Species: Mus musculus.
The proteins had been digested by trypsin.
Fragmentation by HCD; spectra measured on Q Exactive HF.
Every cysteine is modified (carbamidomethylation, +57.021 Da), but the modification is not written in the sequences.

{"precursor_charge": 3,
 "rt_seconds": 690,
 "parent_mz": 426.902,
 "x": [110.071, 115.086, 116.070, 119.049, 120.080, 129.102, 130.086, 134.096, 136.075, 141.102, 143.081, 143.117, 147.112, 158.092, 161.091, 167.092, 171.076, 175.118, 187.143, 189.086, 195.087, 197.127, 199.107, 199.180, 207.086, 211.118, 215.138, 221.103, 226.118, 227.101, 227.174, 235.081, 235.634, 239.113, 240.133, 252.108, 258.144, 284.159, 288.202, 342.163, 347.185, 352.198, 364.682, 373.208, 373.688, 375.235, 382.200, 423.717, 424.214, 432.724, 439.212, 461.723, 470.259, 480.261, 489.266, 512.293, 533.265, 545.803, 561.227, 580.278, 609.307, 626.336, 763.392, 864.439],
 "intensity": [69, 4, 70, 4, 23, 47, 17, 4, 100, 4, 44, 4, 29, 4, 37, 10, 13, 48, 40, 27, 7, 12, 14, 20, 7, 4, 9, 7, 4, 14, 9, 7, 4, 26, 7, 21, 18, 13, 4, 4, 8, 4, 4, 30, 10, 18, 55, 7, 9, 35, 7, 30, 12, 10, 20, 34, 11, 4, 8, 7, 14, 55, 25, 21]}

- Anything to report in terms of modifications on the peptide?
  The answer is no.

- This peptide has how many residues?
  11 residues.

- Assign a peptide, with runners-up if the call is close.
  - STILTHNHSLR	99%

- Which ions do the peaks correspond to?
  175.118 [y(1)]; 288.202 [y(2)]; 375.235 [y(3)]; 512.293 [y(4)]; 626.336 [y(5)]; 763.392 [y(6)]; 382.200 [y(6) 2+]; 864.439 [y(7)]; 432.724 [y(7) 2+]; 489.266 [y(8) 2+]; 545.803 [y(9) 2+]; 189.086 [b(2)]; 158.092 [y(1)-NH3]; 609.307 [y(5)-NH3]; 373.688 [y(6)-NH3 2+]; 423.717 [y(7)-H2O 2+]; 424.214 [y(7)-NH3 2+]; 480.261 [y(8)-H2O 2+]; 171.076 [b(2)-H2O]; 284.159 [b(3)-H2O]; 161.091 [a(2)]; 187.143 [int(TI-CO)]; 197.127 [int(TI-H2O)]; 199.180 [int(IL-CO)]; 211.118 [int(TH-CO)]; 215.138 [int(TI)]; 221.103 [int(TH-H2O)]; 227.174 [int(IL)]; 239.113 [int(TH)]; 252.108 [int(HN)]; 352.198 [int(LTH)]; 110.071 [Imm-H]

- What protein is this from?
  NACHT, LRR and PYD domains-containing protein 3 (Nlrp3, Q8R4B8), residues 959 to 969.

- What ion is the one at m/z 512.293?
  What appears at m/z 512.293 is y(4), namely the last 4 residues (HSLR), charge 1+.

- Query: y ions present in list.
  y1, y2, y3, y4, y5, y6, y7, y8 and y9.

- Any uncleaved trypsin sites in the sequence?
  Count: 0.